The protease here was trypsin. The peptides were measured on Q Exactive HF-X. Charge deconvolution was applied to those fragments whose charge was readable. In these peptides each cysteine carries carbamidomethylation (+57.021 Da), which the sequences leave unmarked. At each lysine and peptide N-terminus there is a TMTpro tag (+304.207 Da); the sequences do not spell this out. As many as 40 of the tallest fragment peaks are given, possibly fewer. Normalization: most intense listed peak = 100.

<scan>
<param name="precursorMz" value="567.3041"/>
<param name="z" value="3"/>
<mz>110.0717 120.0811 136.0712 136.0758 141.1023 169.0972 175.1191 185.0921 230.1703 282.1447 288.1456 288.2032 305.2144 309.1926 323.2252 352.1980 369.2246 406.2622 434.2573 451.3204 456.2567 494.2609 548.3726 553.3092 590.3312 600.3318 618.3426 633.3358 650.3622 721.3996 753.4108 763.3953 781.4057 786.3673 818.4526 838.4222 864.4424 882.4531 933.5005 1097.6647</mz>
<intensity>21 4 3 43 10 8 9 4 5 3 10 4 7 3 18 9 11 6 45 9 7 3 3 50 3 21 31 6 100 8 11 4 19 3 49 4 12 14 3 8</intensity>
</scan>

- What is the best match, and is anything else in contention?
  EPSYTPAPPSPPR, firm, 99%

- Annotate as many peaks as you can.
    136.0758 Imm-Y
  141.1023 int. PA-CO
  169.0972 int. PA
  175.1191 y1
  185.0921 int. PS
  282.1447 int. PPS
  305.2144 intact tag
  352.1980 y3-NH3
  369.2246 y3
  406.2622 a1
  434.2573 b1
  456.2567 y4
  553.3092 y5
  600.3318 b3-H2O
  618.3426 b3
  633.3358 y6-NH3
  650.3622 y6
  721.3996 y7
  753.4108 a4
  763.3953 b4-H2O
  781.4057 b4
  818.4526 y8
  864.4424 b5-H2O
  882.4531 b5

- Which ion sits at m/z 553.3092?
  The peak at m/z 553.3092 is assigned to y5, which represents the last 5 residues (PSPPR), charge 1+.

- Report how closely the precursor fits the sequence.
  A theoretical m/z of 567.3040 puts the error at +0.2 ppm.